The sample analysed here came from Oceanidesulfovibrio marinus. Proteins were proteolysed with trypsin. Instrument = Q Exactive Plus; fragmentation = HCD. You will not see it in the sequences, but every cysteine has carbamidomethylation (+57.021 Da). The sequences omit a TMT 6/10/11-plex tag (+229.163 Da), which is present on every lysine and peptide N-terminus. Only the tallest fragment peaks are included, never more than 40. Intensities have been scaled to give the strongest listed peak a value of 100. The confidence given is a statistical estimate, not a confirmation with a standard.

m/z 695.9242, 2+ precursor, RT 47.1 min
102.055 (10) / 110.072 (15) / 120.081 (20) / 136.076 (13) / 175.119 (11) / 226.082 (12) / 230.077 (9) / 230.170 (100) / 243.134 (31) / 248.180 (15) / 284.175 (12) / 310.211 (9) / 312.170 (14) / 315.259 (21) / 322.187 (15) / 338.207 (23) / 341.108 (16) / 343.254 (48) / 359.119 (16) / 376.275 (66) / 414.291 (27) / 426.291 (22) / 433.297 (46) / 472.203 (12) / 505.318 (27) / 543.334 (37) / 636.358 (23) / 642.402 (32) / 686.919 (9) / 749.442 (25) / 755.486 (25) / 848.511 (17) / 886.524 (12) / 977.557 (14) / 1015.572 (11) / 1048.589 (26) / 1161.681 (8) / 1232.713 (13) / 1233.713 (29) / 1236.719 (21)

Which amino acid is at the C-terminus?
The residue is lysine (K).

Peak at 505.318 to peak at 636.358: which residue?
The residue matching the gap of 131.040 is methionine (M), residue mass 131.040.

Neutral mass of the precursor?
Neutral mass: 1389.834 Da; formula: (m/z − 1.00728) × 2.

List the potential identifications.
LAEVLMEK, probability 0.99

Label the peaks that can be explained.
230.170 [cleaved tag], 376.275 [y(1)], 343.254 [b(1)], 543.334 [b(3)], 642.402 [b(4)], 505.318 [y(2)], 414.291 [b(2)], 1048.589 [y(7)], 755.486 [b(5)], 749.442 [y(4)], 636.358 [y(3)], 315.259 [a(1)], 848.511 [y(5)], 977.557 [y(6)], 886.524 [b(6)], 1015.572 [b(7)], 102.055 [imm. E], 686.919 [parent-H2O^2]

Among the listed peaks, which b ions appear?
b1, b2, b3, b4, b5, b6 and b7.

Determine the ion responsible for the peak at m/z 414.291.
The signal at m/z 414.291 corresponds to b(2), namely the first 2 residues (LA), charge 1+.

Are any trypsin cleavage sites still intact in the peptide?
Missed cleavages: none.

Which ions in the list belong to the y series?
y1, y2, y3, y4, y5, y6 and y7.